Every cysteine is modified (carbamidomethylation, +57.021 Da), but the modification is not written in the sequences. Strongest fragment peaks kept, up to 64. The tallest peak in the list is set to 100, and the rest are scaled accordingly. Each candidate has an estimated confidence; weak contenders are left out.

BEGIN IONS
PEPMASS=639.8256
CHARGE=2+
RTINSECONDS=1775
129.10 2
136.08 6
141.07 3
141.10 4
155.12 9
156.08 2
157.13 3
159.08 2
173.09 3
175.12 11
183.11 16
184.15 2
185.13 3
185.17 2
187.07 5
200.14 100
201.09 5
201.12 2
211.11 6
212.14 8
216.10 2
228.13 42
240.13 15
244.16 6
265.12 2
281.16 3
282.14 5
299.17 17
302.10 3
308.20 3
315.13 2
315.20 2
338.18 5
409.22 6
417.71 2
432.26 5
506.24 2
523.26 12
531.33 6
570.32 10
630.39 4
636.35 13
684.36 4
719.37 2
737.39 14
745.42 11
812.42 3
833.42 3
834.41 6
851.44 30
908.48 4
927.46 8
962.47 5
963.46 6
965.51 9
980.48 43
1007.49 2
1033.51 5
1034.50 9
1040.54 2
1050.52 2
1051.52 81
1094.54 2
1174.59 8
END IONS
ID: NLAENTLNAYR
Certainty: very strong, 99%
Other possibilities: none
Modifications: none | Explained intensity: 73% | Backbone bonds with an ion: 9 of 10 | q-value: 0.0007 | Protein match: Tyrosine recombinase XerD (xerD, Q8X574) | Position in protein: 20-30 | Taxon: Escherichia coli | Residues whose order the peaks leave open: N1-L2
Labelled peaks:
136.08  immonium Y
157.13  int LA-CO
173.09  int AE-CO
175.12  y1
185.13  int LA
200.14  a2
201.09  int AE
211.11  b2-NH3
216.10  int NT
228.13  b2
281.16  b3-H2O
282.14  b3-NH3
299.17  b3
315.13  int AEN
338.18  y2
409.22  y3
417.71  y7-NH3^2
506.24  y4-NH3
523.26  y4
636.35  y5
737.39  y6
833.42  y7-H2O
834.41  y7-NH3
851.44  y7
962.47  y8-H2O
963.46  y8-NH3
980.48  y8
1033.51  y9-H2O
1034.50  y9-NH3
1051.52  y9
Further peaks fit a co-eluting peptide: ADEGYDVVGTVR (2+), giving b2 187.07, y4 432.26, y5 531.33, y6 630.39, y7 745.42, y8 908.48, y9 965.51, y10 1094.54

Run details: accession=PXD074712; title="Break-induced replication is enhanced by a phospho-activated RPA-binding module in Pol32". The study's record names Escherichia coli and Saccharomyces cerevisiae. Sample conditions: material: recombinant Trx-Pol32 RBM (aa 248-264) fusion protein expressed in E. coli; treatment: in vitro kinase reaction with TAP-tagged Rim11. Proteins were digested with trypsin. Instrument = Orbitrap Exploris 480; fragmentation = HCD.